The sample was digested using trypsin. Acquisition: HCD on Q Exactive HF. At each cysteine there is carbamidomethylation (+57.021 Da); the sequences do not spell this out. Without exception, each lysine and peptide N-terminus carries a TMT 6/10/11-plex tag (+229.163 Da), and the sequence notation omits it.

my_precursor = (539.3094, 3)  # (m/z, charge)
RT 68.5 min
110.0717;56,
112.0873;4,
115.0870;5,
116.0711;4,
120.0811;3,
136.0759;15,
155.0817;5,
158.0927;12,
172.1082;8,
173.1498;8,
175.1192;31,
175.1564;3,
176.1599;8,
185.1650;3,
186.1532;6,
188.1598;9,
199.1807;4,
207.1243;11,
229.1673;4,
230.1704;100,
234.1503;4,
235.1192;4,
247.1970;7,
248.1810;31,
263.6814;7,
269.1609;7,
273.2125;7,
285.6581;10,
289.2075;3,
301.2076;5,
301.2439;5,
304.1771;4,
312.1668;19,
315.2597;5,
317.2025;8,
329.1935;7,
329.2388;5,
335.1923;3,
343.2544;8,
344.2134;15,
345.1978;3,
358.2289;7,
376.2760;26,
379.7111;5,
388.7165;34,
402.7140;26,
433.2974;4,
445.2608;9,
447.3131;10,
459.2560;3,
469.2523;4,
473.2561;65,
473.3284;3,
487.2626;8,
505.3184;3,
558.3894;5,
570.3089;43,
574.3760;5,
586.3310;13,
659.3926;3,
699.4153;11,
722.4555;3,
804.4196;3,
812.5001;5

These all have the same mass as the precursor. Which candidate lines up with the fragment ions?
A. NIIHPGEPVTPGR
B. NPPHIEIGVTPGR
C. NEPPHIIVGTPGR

C, peptide NEPPHIIVGTPGR.

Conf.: almost certain, 99%
Assignments: 110.0717 -> imm H, 112.0873 -> imm R-NH3, 155.0817 -> internal PG, 158.0927 -> y1-NH3, 175.1192 -> y1, 207.1243 -> internal PH-CO, 230.1704 -> whole tag, 235.1192 -> internal PH, 312.1668 -> y3-NH3, 329.1935 -> y3, 344.2134 -> b1, 402.7140 -> b5++, 445.2608 -> a2, 459.2560 -> b6++, 469.2523 -> y5-H2O, 473.2561 -> b2, 487.2626 -> y5, 570.3089 -> b3, 586.3310 -> y6, 699.4153 -> y7, 804.4196 -> b5, 812.5001 -> y8